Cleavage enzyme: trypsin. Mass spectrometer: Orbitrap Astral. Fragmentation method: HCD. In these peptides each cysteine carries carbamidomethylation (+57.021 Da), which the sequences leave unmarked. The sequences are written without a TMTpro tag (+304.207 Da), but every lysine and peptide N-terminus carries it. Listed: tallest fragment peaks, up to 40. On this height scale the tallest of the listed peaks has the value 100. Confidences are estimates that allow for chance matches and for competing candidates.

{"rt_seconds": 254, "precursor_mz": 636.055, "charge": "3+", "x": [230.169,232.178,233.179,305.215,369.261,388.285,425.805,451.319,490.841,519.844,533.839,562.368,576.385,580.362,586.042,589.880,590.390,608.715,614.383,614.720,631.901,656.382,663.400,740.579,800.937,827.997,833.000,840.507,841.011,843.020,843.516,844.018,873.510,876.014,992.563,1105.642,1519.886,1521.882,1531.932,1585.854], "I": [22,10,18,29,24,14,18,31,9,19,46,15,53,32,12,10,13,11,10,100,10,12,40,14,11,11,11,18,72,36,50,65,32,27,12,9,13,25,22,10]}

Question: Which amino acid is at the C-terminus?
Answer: K (lysine).

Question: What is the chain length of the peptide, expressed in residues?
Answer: The peptide is 8 residues long.

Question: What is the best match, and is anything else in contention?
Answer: KLSEIM[Oxidation]EK
P(correct): 0.99
Could also be: -

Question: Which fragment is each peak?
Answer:
cleaved tag	305.215
b(1)++	369.261
b(2)++	425.805
y(1)	451.319
b(4)++	533.839
y(2)	580.362
b(5)++	590.390
p-CH4SO+++	614.720
y(3)-CH4SO	663.400
y(6)-CH4SO	992.563
y(7)-CH4SO	1105.642